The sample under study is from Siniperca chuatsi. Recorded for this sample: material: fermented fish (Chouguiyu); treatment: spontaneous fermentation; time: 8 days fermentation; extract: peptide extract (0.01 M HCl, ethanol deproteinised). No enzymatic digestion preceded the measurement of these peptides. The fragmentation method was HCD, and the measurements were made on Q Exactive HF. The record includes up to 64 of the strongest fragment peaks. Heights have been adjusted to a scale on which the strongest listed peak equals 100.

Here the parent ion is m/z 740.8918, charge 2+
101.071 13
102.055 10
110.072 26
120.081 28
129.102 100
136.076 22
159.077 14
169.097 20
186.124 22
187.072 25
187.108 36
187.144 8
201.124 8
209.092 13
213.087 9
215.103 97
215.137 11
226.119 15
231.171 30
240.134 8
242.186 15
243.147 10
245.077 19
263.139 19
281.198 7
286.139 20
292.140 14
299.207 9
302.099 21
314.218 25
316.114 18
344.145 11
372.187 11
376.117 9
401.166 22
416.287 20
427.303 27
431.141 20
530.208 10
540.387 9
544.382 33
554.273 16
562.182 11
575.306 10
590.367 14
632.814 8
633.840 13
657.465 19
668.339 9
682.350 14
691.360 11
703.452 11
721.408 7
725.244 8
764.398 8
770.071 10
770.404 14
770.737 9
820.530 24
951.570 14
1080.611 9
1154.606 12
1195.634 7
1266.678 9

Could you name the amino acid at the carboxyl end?
V, that is, valine.

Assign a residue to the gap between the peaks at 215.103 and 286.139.
A residue mass of 71.037, that of alanine (A), matches the observed gap of 71.036.

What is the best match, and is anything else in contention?
VDADEMYLKGKLV - 0.99

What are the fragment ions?
102.06 [Imm-E], 136.08 [Imm-Y], 187.11 [a2], 215.10 [b2], 231.17 [y2], 286.14 [b3], 299.21 [internal LKG], 302.10 [internal DAD], 314.22 [internal KGK], 316.11 [internal ADE], 376.12 [internal DEM], 401.17 [b4], 416.29 [y4], 427.30 [internal LKGK], 431.14 [internal DADE], 530.21 [b5], 544.38 [y5], 633.84 [y11++], 657.47 [y6], 682.35 [b12++], 691.36 [y12++], 820.53 [y7], 951.57 [y8], 1080.61 [y9], 1195.63 [y10], 1266.68 [y11]